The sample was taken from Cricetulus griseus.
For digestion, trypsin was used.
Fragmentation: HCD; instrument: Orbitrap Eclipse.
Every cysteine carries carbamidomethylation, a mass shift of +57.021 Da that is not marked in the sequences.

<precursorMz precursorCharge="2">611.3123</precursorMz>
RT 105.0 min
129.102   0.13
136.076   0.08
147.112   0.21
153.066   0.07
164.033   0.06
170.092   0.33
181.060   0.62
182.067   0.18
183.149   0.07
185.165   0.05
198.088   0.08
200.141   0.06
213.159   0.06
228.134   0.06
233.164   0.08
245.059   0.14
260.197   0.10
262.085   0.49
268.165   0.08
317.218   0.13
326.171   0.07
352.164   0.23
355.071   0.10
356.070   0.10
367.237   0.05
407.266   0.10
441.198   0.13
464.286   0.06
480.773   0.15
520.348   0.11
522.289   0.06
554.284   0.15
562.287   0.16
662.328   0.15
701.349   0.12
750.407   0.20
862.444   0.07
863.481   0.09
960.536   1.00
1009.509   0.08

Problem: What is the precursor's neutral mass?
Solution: It is 1220.610 Da, since (m/z − 1.00728) × 2 gives that value.

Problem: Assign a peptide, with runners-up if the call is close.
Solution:
* NM[Oxidation]PIDDLFLK | 99%

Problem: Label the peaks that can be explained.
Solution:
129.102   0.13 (y1-H2O)
136.076   0.08 (?)
147.112   0.21 (y1)
153.066   0.07 (?)
164.033   0.06 (?)
170.092   0.33 (?)
181.060   0.62 (?)
182.067   0.18 (?)
183.149   0.07 (?)
185.165   0.05 (?)
198.088   0.08 (b2-CH4SO)
200.141   0.06 (?)
213.159   0.06 (?)
228.134   0.06 (?)
233.164   0.08 (?)
245.059   0.14 (b2-NH3)
260.197   0.10 (y2)
262.085   0.49 (b2)
268.165   0.08 (?)
317.218   0.13 (?)
326.171   0.07 (int. PID)
352.164   0.23 (?)
355.071   0.10 (?)
356.070   0.10 (?)
367.237   0.05 (?)
407.266   0.10 (y3)
441.198   0.13 (int. PIDD)
464.286   0.06 (?)
480.773   0.15 (y8²⁺)
520.348   0.11 (y4)
522.289   0.06 (y9-CH4SO²⁺)
554.284   0.15 (y9²⁺)
562.287   0.16 (?)
662.328   0.15 (?)
701.349   0.12 (int. PIDDLF)
750.407   0.20 (y6)
862.444   0.07 (?)
863.481   0.09 (y7)
960.536   1.00 (y8)
1009.509   0.08 (?)

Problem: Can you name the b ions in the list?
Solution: b2.

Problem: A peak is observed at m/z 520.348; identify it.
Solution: The signal at m/z 520.348 corresponds to y4, namely the last 4 residues (LFLK), charge 1+.

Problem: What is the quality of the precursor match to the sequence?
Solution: The computed m/z is 611.3128; the error is therefore -0.9 ppm.